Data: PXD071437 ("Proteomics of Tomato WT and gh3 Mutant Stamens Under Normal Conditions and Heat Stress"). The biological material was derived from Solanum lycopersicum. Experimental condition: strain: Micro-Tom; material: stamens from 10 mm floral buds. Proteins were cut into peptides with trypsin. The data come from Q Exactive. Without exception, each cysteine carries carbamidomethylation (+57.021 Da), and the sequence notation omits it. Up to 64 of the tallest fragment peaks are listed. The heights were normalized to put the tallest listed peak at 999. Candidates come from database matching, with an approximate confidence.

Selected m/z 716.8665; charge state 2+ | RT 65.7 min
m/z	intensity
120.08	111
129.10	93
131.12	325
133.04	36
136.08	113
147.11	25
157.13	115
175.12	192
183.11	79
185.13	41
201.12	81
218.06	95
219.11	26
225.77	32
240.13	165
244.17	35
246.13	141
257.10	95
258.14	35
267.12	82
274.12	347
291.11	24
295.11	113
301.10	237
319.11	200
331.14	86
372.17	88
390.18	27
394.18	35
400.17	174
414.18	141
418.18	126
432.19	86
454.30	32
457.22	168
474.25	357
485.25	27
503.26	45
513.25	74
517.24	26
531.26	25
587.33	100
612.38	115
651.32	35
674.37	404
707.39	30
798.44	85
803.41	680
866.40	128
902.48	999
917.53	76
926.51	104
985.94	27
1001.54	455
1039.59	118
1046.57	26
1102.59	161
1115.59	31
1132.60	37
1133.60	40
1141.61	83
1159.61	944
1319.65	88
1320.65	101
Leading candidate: ICGTVVESLPMAR
Confidence: 0.99
Runners-up: none found
Chemical formula: C60H105N17O19S2
Monoisotopic mass: 1431.7214 Da
Mass error: -2.1 ppm
Intensity explained: 73%
Bond coverage: 10 of 12
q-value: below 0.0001
Source protein: ATP synthase protein MI25 (atp4, A0A290WKT8)
Location: 99-111
Neutral mass: 1431.718 Da
Marked peaks:
- 902.48: y8
- 1159.61: y11
- 803.41: y7
- 1001.54: y9
- 674.37: y6
- 474.25: y4
- 274.12: b2
- 301.10: int. CGT-H2O
- 319.11: int. CGT
- 175.12: y1
- 457.22: y4-NH3
- 240.13: int. GTV-H2O
- 1102.59: y10
- 246.13: a2
- 414.18: b4-H2O
- 418.18: int. CGTV
- 1320.65: y12 13C
- 587.33: y5
- 218.06: int. CG
- 1319.65: y12
- 331.14: b3
- 432.19: b4
- 1141.61: y11-H2O
- 201.12: int. TV
- 183.11: int. TV-H2O
- 513.25: b5-H2O
- 503.26: a5
- 133.04: C(cam) immonium
- 258.14: int. GTV
- 651.32: y12-H2O^2
- 531.26: b5